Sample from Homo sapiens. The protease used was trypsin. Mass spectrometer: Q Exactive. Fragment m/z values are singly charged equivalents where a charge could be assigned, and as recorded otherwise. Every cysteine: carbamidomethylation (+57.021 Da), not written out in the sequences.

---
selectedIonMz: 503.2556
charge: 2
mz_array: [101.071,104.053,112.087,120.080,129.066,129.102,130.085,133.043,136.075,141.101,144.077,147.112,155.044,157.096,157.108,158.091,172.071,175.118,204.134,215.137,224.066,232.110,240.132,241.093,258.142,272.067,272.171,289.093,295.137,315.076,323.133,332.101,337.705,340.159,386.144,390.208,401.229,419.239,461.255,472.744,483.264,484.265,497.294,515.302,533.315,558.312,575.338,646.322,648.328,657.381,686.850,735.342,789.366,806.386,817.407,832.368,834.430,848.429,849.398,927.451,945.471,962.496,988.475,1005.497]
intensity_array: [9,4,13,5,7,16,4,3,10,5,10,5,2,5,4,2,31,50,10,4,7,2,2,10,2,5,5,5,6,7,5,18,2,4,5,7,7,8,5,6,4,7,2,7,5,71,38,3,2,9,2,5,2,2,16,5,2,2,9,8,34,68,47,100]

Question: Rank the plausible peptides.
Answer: (+43.01)-QCVPFRR
Match confidence: 0.90

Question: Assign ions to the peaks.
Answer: y1 175.118, y4 575.338, y5++ 337.705, y6 834.430, b1 172.071, b2 332.101, y1-H2O 157.108, y1-NH3 158.091, y3-NH3 461.255, y4-NH3 558.312, y5-NH3 657.381, y6-NH3 817.407, b2-NH3 315.076, a1 144.077, prec 1005.497, internal PFR 401.229, Q immonium 101.071, R-NH3 immonium 112.087, F immonium 120.080, C(cam) immonium 133.043

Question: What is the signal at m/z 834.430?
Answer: m/z 834.430 is identified as y6, representing the last 6 residues (CVPFRR), charge 1+.

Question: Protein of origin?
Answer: Large ribosomal subunit protein uL22 (RPL17, P18621), residues 56 to 62.

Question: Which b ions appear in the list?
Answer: b1 and b2.